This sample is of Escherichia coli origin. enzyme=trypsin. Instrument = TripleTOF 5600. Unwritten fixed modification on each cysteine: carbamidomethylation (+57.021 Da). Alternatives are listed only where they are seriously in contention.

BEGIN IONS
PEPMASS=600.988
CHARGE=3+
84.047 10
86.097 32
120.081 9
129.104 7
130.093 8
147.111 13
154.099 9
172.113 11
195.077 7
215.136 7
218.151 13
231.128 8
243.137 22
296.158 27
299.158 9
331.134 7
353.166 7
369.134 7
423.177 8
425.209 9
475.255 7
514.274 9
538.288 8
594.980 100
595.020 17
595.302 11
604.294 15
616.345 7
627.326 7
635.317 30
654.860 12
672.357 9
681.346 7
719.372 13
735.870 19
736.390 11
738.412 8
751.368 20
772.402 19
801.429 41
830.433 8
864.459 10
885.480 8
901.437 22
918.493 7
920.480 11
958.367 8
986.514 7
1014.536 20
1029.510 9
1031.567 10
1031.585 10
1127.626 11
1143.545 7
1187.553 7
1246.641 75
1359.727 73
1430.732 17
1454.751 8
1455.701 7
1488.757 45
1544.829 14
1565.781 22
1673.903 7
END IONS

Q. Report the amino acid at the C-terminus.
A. Lysine, written K.

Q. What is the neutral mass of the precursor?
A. 1799.942 Da. Working: subtract the proton mass 1.00728 from the m/z, then multiply by 3.

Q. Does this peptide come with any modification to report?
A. Modifications to report: none.

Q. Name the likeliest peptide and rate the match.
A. {"QALELPRELFEEQAK": 0.99}

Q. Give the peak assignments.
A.
594.980	precursor-H2O^3
1246.641	y10
1359.727	y11
1488.757	y12
801.429	y13^2
86.097	immonium L/I
296.158	b3-NH3
1565.781	b13-H2O
751.368	y6
772.402	int(PRELFE)
735.870	y12-H2O^2
604.294	y5
147.111	y1
218.151	y2
719.372	b12-H2O^2
654.860	b11-H2O^2
920.480	b8-NH3
595.302	precursor-NH3^3
736.390	y12-NH3^2
864.459	y7
120.081	immonium F
425.209	b4-NH3
538.288	b5-NH3
129.104	y1-H2O
475.255	y4

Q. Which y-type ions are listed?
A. y1, y2, y4, y5, y6, y7, y10, y11, y12 and y13.

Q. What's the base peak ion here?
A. At m/z 594.980 the ion is precursor-H2O^3, which denotes the whole peptide after loss of water.

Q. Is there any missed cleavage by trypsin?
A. Cleavage did not occur after R7; the total is 1.

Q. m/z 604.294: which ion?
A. That's y5 at m/z 604.294, in other words the last 5 residues (EEQAK), charge 1+.